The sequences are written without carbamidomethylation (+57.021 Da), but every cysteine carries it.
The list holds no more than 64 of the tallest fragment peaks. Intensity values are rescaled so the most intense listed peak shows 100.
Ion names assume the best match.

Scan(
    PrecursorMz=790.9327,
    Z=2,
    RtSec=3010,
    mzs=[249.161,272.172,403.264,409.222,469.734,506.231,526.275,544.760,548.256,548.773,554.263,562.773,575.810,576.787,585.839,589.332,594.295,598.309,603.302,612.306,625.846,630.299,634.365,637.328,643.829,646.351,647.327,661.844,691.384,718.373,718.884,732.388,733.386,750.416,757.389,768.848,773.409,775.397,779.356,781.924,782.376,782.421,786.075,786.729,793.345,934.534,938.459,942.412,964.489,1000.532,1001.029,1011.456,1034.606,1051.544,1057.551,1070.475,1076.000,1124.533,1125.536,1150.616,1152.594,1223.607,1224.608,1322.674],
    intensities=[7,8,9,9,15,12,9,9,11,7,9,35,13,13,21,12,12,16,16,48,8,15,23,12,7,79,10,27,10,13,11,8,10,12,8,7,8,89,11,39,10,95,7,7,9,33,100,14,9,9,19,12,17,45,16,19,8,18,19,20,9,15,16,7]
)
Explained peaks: y3 at 409.22, y4-H2O at 506.23, b5 at 548.26, y10 2+ at 585.84, y11-NH3 2+ at 625.85, b6-NH3 at 630.30, y11 2+ at 634.37, y5 at 637.33, b6 at 647.33, y12 2+ at 691.38, b7 at 718.37, y6-NH3 at 733.39, y6 at 750.42, p-H2O 2+ at 781.92, p-NH3 2+ at 782.42, y8 at 934.53
Top hit: QANPHVALLIDAYR (secure)
Modified residues: none; Formula: C71H113N21O20; Theoretical neutral mass: 1579.8471 Da; Mass error: +2.4 ppm; Observed mass: 1579.851 Da; Order not fixed by the main ion series: Q1-A2, I10-D11, A12-R14

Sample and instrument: This one is from Adineta vaga. Recorded for this sample: material: whole animal soluble protein extract. Proteins were subjected to digestion with trypsin. Spectra from timsTOF Pro.